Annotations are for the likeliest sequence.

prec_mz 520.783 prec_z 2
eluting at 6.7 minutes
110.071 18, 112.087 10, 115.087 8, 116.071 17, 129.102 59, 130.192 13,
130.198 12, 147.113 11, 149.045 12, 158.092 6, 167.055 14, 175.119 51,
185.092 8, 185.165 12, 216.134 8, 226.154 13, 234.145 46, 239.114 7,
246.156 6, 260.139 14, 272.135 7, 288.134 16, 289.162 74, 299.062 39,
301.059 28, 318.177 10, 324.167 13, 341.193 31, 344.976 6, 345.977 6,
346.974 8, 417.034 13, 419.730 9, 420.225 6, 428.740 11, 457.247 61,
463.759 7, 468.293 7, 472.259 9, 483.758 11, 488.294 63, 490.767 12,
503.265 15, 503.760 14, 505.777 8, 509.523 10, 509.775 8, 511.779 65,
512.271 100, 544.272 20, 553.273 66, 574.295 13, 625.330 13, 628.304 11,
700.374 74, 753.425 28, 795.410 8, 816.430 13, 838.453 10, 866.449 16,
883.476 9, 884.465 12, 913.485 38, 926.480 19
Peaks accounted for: 175.119 -> y1 +R, 246.156 -> y2 +A, 488.294 -> y3 +K(+114.04), 700.374 -> y5 +PD, 428.740 -> y6 2+ +R, 472.259 -> y7 2+ +S, 185.092 -> b2 +PS, 341.193 -> b3 +R, 553.273 -> b5 +PD, 795.410 -> b6 +K(+114.04), 866.449 -> b7 +A, 158.092 -> y1-NH3, 420.225 -> y6-NH3 2+, 926.480 -> y7-NH3, 324.167 -> b3-NH3, 838.453 -> a7, 511.779 -> p-H2O 2+, 512.271 -> p-NH3 2+, 112.087 -> immonium R-NH3
Best hit: PSRPDK(+114.04)AR - 99%
Modified residues: a diglycine remnant of ubiquitin on K6
Molecular formula: C42H73N17O14
Calculated monoisotopic mass: 1039.5523 Da
Share of listed intensity explained: 42%
Cleavages seen: 6 of 7
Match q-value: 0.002

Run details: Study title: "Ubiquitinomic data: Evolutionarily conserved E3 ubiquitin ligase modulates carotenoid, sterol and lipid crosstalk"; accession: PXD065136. The sample analysed here came from Phaffia rhodozyma. Sample details: strain: CBS 6938; material: cells; time: 12 h culture; extract: K-ε-GG ubiquitin remnant peptide enrichment. The enzyme used for digestion was trypsin. Fragmentation was carried out by HCD, with Q Exactive HF-X as the instrument.